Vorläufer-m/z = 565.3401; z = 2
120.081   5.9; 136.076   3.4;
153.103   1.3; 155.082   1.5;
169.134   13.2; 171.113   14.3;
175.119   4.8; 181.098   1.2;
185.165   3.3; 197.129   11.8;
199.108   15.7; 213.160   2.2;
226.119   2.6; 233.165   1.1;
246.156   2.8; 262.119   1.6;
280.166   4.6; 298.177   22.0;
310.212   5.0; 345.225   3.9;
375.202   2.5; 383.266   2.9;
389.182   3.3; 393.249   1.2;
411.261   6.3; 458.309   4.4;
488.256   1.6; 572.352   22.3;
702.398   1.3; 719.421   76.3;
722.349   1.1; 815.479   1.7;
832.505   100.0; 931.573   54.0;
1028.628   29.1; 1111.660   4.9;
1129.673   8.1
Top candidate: TPVLFNLVAR
Match confidence: confident
Precursor error: +0.1 ppm; Matched intensity: 95%; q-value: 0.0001; Protein: Growth hormone-inducible transmembrane protein-like (LOC113493305, A0A7E5VFG0); Residues: 135-144; Observed mass: 1128.666 Da; Order taken from the database: none
Fragment annotation:
120.081: Imm-F
169.134: int PV-CO
171.113: a2
175.119: y1
181.098: b2-H2O
185.165: int VL-CO
197.129: int PV
199.108: b2
213.160: int VL
246.156: y2
262.119: int FN
280.166: b3-H2O
298.177: b3
310.212: int PVL
345.225: y3
375.202: int LFN
383.266: a4
393.249: b4-H2O
411.261: b4
458.309: y4
572.352: y5
702.398: y6-NH3
719.421: y6
815.479: y7-NH3
832.505: y7
931.573: y8
1028.628: y9
1129.673: precursor

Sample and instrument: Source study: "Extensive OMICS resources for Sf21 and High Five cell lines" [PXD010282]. Species in the dataset: Spodoptera frugiperda and Trichoplusia ni. Experimental condition: strain: High Five; material: cells; extract: tryptic peptides, high pH reversed-phase prefractionated; method: MaxQuant Andromeda peak list, HCD FTMS. The enzyme used for digestion was trypsin. Multiply charged fragments may be listed at their singly charged m/z, since the data were charge-deconvoluted.